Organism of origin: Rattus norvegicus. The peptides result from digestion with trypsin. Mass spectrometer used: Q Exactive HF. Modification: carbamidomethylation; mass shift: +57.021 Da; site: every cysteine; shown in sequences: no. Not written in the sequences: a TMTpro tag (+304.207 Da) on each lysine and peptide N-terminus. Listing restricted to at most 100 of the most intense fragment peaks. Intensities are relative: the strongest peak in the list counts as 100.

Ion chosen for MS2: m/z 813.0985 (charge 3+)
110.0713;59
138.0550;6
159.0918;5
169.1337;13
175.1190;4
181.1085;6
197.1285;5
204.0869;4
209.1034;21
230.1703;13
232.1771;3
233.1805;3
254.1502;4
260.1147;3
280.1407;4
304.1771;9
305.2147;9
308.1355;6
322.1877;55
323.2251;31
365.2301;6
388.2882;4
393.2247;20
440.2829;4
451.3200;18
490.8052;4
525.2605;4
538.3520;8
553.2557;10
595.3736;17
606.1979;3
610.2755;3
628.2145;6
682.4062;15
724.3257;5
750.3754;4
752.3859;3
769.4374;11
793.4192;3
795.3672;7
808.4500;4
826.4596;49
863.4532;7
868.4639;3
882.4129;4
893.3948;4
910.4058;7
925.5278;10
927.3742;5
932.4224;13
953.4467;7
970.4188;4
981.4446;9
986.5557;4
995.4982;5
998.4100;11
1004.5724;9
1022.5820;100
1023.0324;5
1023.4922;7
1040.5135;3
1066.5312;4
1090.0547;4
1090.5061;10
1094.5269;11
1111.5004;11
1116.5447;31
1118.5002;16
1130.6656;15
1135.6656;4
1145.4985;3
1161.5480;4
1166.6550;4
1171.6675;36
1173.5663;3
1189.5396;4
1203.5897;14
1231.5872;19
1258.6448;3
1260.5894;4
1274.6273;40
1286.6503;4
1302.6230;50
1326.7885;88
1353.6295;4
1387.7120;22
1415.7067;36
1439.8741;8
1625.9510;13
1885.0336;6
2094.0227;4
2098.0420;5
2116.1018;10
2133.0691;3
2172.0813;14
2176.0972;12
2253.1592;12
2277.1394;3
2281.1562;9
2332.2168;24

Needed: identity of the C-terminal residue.
K, lysine.

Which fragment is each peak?
y1 +K = 451.3200 | y2 +S = 538.3520 | y3 +G = 595.3736 | y4 +S = 682.4062 | y5 +S = 769.4374 | y6 +G = 826.4596 | y7 +V = 925.5278 | y8 +P = 1022.5820 | y9 +I = 1135.6656 | b8 = 1116.5447 | b9 +W = 1302.6230 | b10 +I = 1415.7067 | y6-H2O = 808.4500 | y8-H2O = 1004.5724 | a9 = 1274.6273 | a10 = 1387.7120 | internal PVG = 254.1502 | internal AHA = 280.1407 | imm(H) = 110.0713 | imm(W) = 159.0918 | tag ion = 305.2147

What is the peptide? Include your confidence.
LAHACGSDWIPVGSSGSK
Confidence: 0.99

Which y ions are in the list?
y1, y2, y3, y4, y5, y6, y7, y8 and y9.

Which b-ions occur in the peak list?
b8, b9 and b10.

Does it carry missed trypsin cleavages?
Zero.